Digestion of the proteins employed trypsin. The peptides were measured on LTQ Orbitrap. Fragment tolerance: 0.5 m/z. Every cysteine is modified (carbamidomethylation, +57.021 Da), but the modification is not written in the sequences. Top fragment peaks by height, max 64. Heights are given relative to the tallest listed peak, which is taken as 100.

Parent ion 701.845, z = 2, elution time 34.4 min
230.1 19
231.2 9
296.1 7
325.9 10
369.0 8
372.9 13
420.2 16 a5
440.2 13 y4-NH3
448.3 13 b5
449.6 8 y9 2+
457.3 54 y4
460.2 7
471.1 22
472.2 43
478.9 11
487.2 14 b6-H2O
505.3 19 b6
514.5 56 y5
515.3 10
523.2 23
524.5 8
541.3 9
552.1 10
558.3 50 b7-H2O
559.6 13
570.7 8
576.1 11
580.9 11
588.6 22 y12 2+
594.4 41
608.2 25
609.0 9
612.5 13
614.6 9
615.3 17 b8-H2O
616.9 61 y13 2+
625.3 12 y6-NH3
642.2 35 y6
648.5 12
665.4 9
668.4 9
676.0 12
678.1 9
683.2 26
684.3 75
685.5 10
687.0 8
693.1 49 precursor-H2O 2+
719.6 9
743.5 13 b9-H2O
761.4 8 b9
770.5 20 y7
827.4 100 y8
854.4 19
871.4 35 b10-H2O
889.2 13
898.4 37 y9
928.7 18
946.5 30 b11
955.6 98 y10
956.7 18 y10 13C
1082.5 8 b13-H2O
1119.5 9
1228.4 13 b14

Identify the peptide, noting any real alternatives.
GLGGYGAGQQGPGQR, confident, 99%

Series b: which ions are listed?
b5, b6, b9, b11 and b14.

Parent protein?
Major ampullate spidroin 2A variant 3 (MaSp2A3, A0A8X6QY56), residues 1087 to 1101; number of other genes with the same peptide: 2.

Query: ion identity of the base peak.
The identity of the m/z 827.4 peak is y8: the last 8 residues (GQQGPGQR), charge 1+.